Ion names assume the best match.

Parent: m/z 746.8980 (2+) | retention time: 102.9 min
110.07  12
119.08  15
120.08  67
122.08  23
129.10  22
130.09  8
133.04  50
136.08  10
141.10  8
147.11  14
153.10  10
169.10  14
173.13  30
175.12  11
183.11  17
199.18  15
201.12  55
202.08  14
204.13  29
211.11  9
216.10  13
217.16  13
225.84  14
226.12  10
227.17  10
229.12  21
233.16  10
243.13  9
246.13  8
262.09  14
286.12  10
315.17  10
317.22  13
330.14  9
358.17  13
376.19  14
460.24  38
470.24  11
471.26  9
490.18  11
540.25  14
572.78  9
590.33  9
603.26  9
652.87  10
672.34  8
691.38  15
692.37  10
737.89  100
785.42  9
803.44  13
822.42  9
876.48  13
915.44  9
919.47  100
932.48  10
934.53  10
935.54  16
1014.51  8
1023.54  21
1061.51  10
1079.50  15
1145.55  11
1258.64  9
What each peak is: y(1) 147.11; y(8) 876.48; y(9) 1023.54; b(3) 286.12; b(5) 470.24; y(1)-18 129.10; y(1)-17 130.09; prec-18^2 737.89; internal GPA 226.12; imm(F) 120.08
Proposed sequence: MGPALFAITIEAMK (prob. 85%)
PTMs: none | Formula: C68H113N15O18S2 | Precursor mass error: -1.0 ppm | Backbone bonds with an ion: 4 of 13 | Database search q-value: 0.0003 | Precursor neutral mass: 1491.781 Da | Peptide ends: one end was not made by the enzyme | Order not fixed by the main ion series: M1-P3, A4-L5, A7-M13

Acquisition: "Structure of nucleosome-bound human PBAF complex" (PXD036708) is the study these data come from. Sample source (organism): Homo sapiens. Conditions of this sample: strain: Expi293F; material: purified recombinant PBAF complex bound to acetylated nucleosome; treatment: DSS cross-linking with ADP-BeF3. Digestion enzyme: trypsin. The fragmentation method was HCD, and the measurements were made on Q Exactive.